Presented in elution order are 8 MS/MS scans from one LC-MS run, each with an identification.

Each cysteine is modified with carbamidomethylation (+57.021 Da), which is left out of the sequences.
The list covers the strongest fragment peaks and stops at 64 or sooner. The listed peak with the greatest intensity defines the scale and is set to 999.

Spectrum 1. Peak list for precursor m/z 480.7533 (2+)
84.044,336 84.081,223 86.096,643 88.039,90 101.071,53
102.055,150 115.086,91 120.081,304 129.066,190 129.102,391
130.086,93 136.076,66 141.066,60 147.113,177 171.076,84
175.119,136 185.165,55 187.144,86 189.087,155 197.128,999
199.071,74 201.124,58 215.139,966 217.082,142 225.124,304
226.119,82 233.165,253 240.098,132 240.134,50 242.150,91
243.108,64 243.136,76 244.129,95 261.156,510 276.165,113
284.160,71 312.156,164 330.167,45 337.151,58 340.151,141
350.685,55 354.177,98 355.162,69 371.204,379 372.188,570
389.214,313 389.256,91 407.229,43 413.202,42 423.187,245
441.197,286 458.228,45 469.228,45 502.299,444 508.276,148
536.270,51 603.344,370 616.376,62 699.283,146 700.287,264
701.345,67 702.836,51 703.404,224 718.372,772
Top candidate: ELDTIQNK
ID confidence: 99%
Modifications: none
Share of listed intensity explained: 64%
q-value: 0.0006
Source protein: Methyltransferase domain-containing protein (KIW84_073689, A0A9D4VQQ2)
Neutral mass: 959.492 Da
Interpreted peaks: 147.11 [y1]; 261.16 [y2]; 389.21 [y3]; 502.30 [y4]; 603.34 [y5]; 718.37 [y6]; 243.14 [b2]; 129.10 [y1-H2O]; 130.09 [y1-NH3]; 244.13 [y2-NH3]; 371.20 [y3-H2O]; 372.19 [y3-NH3]; 701.35 [y6-NH3]; 350.69 [y6-H2O^2]; 407.23 [y7-H2O^2]; 225.12 [b2-H2O]; 340.15 [b3-H2O]; 441.20 [b4-H2O]; 102.06 [a1]; 215.14 [a2]; 330.17 [a3]; 189.09 [internal DT-CO]; 199.07 [internal DT-H2O]; 217.08 [internal DT]; 242.15 [internal IQ]; 243.11 [internal QN]; 458.23 [internal DTIQ]; 84.04 [imm E-H2O]; 84.08 [imm K-NH3]; 86.10 [imm L/I]; 88.04 [imm D]; 101.07 [imm Q]

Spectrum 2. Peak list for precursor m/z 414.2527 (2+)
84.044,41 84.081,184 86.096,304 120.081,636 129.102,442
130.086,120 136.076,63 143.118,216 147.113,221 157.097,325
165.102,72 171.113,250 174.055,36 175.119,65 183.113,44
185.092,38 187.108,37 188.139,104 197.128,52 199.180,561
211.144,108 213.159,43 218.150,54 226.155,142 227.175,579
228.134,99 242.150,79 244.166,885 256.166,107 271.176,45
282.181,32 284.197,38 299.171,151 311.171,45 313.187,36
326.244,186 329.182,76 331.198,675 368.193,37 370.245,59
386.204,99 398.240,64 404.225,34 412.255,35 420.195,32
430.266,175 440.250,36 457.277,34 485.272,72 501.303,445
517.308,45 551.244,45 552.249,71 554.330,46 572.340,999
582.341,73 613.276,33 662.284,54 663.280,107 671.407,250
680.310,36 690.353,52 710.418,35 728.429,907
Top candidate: VGVAAVSPK
ID confidence: 99%
Modifications: none
Share of listed intensity explained: 64%
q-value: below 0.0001
Source protein: Chlorophyll a-b binding protein, chloroplastic (KIW84_015744, A0A9D5BRN9)
Neutral mass: 826.491 Da
Interpreted peaks: 147.11 [y1]; 244.17 [y2]; 331.20 [y3]; 430.27 [y4]; 501.30 [y5]; 572.34 [y6]; 671.41 [y7]; 728.43 [y8]; 157.10 [b2]; 256.17 [b3]; 398.24 [b5]; 130.09 [y1-NH3]; 226.16 [y2-H2O]; 313.19 [y3-H2O]; 412.26 [y4-H2O]; 242.15 [y5-H2O^2]; 554.33 [y6-H2O]; 710.42 [y8-H2O]; 129.10 [a2]; 370.25 [a5]; 143.12 [internal VA-CO]; 171.11 [internal VA]; 185.09 [internal SP]; 187.11 [internal VS]; 228.13 [internal GVA]; 299.17 [internal GVAA]; 329.18 [internal AAVS]; 84.08 [imm K-NH3]

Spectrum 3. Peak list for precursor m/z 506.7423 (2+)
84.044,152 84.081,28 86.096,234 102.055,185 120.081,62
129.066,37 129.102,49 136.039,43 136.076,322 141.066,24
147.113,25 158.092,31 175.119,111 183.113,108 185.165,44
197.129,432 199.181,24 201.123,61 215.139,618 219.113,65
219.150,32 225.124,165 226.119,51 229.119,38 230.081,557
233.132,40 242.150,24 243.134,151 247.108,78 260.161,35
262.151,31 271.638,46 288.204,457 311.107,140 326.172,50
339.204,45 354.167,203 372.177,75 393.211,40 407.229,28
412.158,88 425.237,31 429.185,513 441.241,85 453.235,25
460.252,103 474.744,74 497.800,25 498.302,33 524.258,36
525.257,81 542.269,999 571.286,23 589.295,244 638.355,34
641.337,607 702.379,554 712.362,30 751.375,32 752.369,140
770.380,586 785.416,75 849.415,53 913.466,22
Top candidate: YM(ox)IEGDLR
ID confidence: 99%
Modifications: oxidation on M2
Share of listed intensity explained: 30%
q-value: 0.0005
Source protein: Ribosomal 40S subunit protein S13 (KIW84_053920, A0A9D4WRP5)
Neutral mass: 1011.470 Da
Interpreted peaks: 175.12 [y1]; 288.20 [y2]; 460.25 [y4]; 589.30 [y5]; 702.38 [y6]; 849.42 [y7]; 311.11 [b2]; 158.09 [y1-NH3]; 571.29 [y5-H2O]; 785.42 [y7-CH4SO]; 247.11 [b2-CH4SO]; 474.74 [parent-CH4SO^2]; 84.04 [imm E-H2O]; 86.10 [imm L/I]; 102.06 [imm E]; 136.08 [imm Y]

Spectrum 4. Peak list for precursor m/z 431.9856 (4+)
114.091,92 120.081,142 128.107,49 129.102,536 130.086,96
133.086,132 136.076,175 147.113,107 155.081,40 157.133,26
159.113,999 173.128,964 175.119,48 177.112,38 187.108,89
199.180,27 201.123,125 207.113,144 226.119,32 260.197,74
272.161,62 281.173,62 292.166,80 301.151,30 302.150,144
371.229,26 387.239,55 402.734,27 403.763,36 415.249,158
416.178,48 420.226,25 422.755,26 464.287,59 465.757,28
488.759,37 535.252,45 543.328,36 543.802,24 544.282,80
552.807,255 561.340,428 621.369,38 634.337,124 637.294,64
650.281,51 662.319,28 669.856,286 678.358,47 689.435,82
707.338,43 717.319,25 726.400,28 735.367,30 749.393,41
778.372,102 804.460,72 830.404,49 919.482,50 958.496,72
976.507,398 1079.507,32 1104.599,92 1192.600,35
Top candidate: SVSIAYKGDDKPGFLK
ID confidence: 99%
Modifications: none
Share of listed intensity explained: 78%
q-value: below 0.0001
Source protein: Rhodanese-like domain-containing protein 4 (KIW84_045442, A0A9D5ARR1)
Neutral mass: 1723.913 Da
Interpreted peaks: 147.11 [y1]; 260.20 [y2]; 464.29 [y4]; 561.34 [y5]; 281.17 [y5^2]; 689.44 [y6]; 804.46 [y7]; 402.73 [y7^2]; 919.48 [y8]; 976.51 [y9]; 488.76 [y9^2]; 1104.60 [y10]; 552.81 [y10^2]; 634.34 [y11^2]; 669.86 [y12^2]; 726.40 [y13^2]; 187.11 [b2]; 129.10 [y1-H2O]; 130.09 [y1-NH3]; 958.50 [y9-H2O]; 543.80 [y10-H2O^2]; 159.11 [a2]; 155.08 [internal PG]; 173.13 [internal SI-CO]; 201.12 [internal SI]; 272.16 [internal SIA]; 292.17 [internal YK]; 301.15 [internal KGD]; 302.15 [internal PGF]; 371.23 [internal VSIA]; 416.18 [internal KGDD]; 420.23 [internal AYKG]; 120.08 [imm F]; 136.08 [imm Y]

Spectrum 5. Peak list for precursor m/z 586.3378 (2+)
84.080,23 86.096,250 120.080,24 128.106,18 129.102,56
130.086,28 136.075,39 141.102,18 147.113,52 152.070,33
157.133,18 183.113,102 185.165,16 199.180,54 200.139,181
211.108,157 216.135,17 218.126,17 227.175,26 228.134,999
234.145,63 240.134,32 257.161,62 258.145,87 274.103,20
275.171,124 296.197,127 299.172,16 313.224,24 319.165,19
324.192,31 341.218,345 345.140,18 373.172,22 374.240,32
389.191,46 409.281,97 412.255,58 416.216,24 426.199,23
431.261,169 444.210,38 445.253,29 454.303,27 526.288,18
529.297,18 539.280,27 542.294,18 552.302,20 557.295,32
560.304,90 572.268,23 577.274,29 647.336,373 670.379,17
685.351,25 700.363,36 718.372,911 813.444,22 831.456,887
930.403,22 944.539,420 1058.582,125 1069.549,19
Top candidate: INILASEGVQK
ID confidence: 99%
Modifications: none
Share of listed intensity explained: 84%
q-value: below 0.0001
Source protein: Protease Do-like 8 (KIW84_011892, A0A9D5BG97)
Neutral mass: 1170.661 Da
Interpreted peaks: 147.11 [y1]; 275.17 [y2]; 374.24 [y3]; 431.26 [y4]; 560.30 [y5]; 647.34 [y6]; 718.37 [y7]; 831.46 [y8]; 944.54 [y9]; 1058.58 [y10]; 228.13 [b2]; 341.22 [b3]; 454.30 [b4]; 129.10 [y1-H2O]; 130.09 [y1-NH3]; 257.16 [y2-H2O]; 258.15 [y2-NH3]; 542.29 [y5-H2O]; 700.36 [y7-H2O]; 813.44 [y8-H2O]; 211.11 [b2-NH3]; 324.19 [b3-NH3]; 200.14 [a2]; 313.22 [a3]; 199.18 [internal IL-CO]; 227.18 [internal IL]; 274.10 [internal SEG]; 345.14 [internal ASEG]; 373.17 [internal SEGV]; 412.26 [internal NILA]; 84.08 [imm K-NH3]; 86.10 [imm L/I]

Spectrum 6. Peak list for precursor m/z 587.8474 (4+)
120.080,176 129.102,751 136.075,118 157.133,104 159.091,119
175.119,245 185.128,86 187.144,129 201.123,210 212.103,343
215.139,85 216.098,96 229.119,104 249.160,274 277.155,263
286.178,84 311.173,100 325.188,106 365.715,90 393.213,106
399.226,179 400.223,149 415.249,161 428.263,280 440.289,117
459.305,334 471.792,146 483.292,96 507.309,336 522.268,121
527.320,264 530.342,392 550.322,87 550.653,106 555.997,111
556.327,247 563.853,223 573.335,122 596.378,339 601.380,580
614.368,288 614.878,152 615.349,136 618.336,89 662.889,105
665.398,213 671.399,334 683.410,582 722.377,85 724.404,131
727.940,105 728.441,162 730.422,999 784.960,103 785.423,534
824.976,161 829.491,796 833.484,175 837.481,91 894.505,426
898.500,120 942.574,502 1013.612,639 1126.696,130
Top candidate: GVKPTLSPNLNTLALVEAAGVKR
ID confidence: 99%
Modifications: none
Share of listed intensity explained: 73%
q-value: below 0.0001
Source protein: 7-hydroxymethyl chlorophyll a reductase, chloroplastic (KIW84_063495, A0A9D4W7U2)
Neutral mass: 2347.360 Da
Interpreted peaks: 175.12 [y1]; 459.31 [y4]; 530.34 [y5]; 601.38 [y6]; 730.42 [y7]; 365.72 [y7^2]; 829.49 [y8]; 415.25 [y8^2]; 942.57 [y9]; 471.79 [y9^2]; 1013.61 [y10]; 507.31 [y10^2]; 1126.70 [y11]; 563.85 [y11^2]; 671.40 [y13^2]; 727.94 [y14^2]; 784.96 [y15^2]; 833.48 [y16^2]; 556.00 [y16^3]; 483.29 [b5]; 596.38 [b6]; 683.41 [b7]; 894.51 [b9]; 662.89 [y13-NH3^2]; 824.98 [y16-NH3^2]; 665.40 [b7-H2O]; 129.10 [a2]; 157.13 [internal LA-CO]; 185.13 [internal LA]; 187.14 [internal TL-CO]; 201.12 [internal LS]; 212.10 [internal PN]; 215.14 [internal TL]; 216.10 [internal NT]; 229.12 [internal VE]; 286.18 [internal TLA]; 325.19 [internal PNL]; 399.23 [internal PTLS]; 400.22 [internal NTLA]; 440.29 [internal KPTL]; 728.44 [y14^2 iso1]

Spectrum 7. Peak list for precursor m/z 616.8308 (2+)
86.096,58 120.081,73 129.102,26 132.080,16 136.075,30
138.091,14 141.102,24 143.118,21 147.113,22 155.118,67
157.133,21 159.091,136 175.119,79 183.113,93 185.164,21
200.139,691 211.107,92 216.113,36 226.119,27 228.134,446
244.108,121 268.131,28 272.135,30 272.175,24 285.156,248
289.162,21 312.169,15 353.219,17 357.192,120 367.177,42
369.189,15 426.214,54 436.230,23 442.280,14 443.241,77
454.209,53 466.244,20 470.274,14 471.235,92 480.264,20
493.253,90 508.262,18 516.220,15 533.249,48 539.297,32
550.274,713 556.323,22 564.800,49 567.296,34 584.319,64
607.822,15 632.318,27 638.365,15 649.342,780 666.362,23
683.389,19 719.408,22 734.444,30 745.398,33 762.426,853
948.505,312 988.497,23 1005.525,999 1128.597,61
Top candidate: NLGWLVGGFNR
ID confidence: 99%
Modifications: none
Share of listed intensity explained: 89%
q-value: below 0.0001
Source protein: Rhodanese-like domain-containing protein 10 (KIW84_076704, A0A9D4VZX6)
Neutral mass: 1231.647 Da
Interpreted peaks: 175.12 [y1]; 289.16 [y2]; 436.23 [y3]; 493.25 [y4]; 550.27 [y5]; 649.34 [y6]; 762.43 [y7]; 948.51 [y8]; 1005.53 [y9]; 228.13 [b2]; 285.16 [b3]; 471.24 [b4]; 584.32 [b5]; 683.39 [b6]; 272.14 [y2-NH3]; 533.25 [y5-NH3]; 632.32 [y6-NH3]; 745.40 [y7-NH3]; 466.24 [y8-NH3^2]; 988.50 [y9-NH3]; 211.11 [b2-NH3]; 268.13 [b3-NH3]; 454.21 [b4-NH3]; 567.30 [b5-NH3]; 666.36 [b6-NH3]; 200.14 [a2]; 443.24 [a4]; 556.32 [a5]; 607.82 [parent-H2O^2]; 216.11 [internal GW-CO]; 244.11 [internal GW]; 357.19 [internal LGW]; 470.27 [internal LGWL]; 86.10 [imm L/I]; 120.08 [imm F]; 159.09 [imm W]

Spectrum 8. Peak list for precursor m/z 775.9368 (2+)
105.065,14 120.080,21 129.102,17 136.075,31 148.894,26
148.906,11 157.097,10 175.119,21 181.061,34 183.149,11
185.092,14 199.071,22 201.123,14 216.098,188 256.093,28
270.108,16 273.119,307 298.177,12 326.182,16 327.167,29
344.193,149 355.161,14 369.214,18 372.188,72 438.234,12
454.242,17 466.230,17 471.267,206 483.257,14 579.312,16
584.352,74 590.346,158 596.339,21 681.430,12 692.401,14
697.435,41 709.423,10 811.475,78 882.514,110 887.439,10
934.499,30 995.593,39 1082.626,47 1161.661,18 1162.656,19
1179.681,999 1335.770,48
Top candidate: SQGVPSLANLLPGAAR
ID confidence: 99%
Modifications: none
Share of listed intensity explained: 89%
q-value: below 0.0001
Source protein: ER membrane protein complex subunit 7 beta-sandwich domain-containing protein (KIW84_051074, A0A9D5AA84)
Neutral mass: 1549.859 Da
Interpreted peaks: 175.12 [y1]; 471.27 [y5]; 584.35 [y6]; 697.44 [y7]; 811.48 [y8]; 882.51 [y9]; 995.59 [y10]; 1082.63 [y11]; 1179.68 [y12]; 590.35 [y12^2]; 1335.77 [y14]; 216.10 [b2]; 273.12 [b3]; 372.19 [b4]; 454.24 [y5-NH3]; 1162.66 [y12-NH3]; 199.07 [b2-NH3]; 256.09 [b3-NH3]; 355.16 [b4-NH3]; 344.19 [a4]; 129.10 [internal GV-CO]; 157.10 [internal GV]; 185.09 [internal PS]; 201.12 [internal SL]; 298.18 [internal PSL]; 369.21 [internal PSLA]; 483.26 [internal PSLAN]; 596.34 [internal PSLANL]

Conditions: Species sampled: Lathyrus oleraceus. Pea chloroplasts were lysed, and membranes were separated on discontinuous then continuous sucrose gradients. Fractions were TCA-precipitated, gel-loaded and digested in-gel with trypsin. Peptides were run by nano-LC-MS/MS on a CSH C18 column with an Orbitrap Eclipse and searched with Mascot. Sample details: material: chloroplast membrane fraction; extract: sucrose gradient membrane fraction, in-gel tryptic digest. Proteins were digested with trypsin. Instrument for these spectra: Orbitrap Eclipse.